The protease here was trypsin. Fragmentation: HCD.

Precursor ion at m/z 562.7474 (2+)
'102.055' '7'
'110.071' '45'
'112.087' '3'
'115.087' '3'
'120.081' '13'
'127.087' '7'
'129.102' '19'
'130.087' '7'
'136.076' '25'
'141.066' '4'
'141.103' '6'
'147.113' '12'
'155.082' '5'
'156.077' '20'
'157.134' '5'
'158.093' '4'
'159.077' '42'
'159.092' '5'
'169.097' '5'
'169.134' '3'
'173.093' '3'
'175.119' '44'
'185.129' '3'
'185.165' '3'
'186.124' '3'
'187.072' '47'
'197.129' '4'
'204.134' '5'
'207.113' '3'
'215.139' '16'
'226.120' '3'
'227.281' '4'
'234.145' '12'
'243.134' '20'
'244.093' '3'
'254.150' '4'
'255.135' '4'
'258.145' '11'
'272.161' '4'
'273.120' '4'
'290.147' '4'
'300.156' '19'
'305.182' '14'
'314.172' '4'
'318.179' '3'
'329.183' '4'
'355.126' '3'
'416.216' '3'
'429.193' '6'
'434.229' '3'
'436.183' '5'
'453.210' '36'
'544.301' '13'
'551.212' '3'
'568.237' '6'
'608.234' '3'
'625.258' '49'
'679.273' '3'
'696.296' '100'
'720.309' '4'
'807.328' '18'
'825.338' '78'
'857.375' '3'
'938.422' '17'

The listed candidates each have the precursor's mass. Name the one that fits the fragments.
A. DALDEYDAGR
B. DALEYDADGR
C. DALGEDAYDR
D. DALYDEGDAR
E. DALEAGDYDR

Answer: E
Matched b and y ions by option: 5 for A, 7 for B, 7 for C, 5 for D and 10 for E.

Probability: 99%
What each peak is:
m/z 102.055: immonium E
m/z 112.087: immonium R-NH3
m/z 136.076: immonium Y
m/z 157.134: internal AL-CO
m/z 158.093: y(1)-NH3
m/z 159.077: a(2)
m/z 175.119: y(1)
m/z 185.129: internal AL
m/z 187.072: b(2)
m/z 215.139: internal LE-CO
m/z 243.134: internal LE
m/z 244.093: internal AGD
m/z 272.161: a(3)
m/z 273.120: y(2)-NH3
m/z 290.147: y(2)
m/z 300.156: b(3)
m/z 314.172: internal ALE
m/z 436.183: y(3)-NH3
m/z 453.210: y(3)
m/z 551.212: y(4)-NH3
m/z 568.237: y(4)
m/z 608.234: y(5)-NH3
m/z 625.258: y(5)
m/z 679.273: y(6)-NH3
m/z 696.296: y(6)
m/z 807.328: y(7)-H2O
m/z 825.338: y(7)
m/z 938.422: y(8)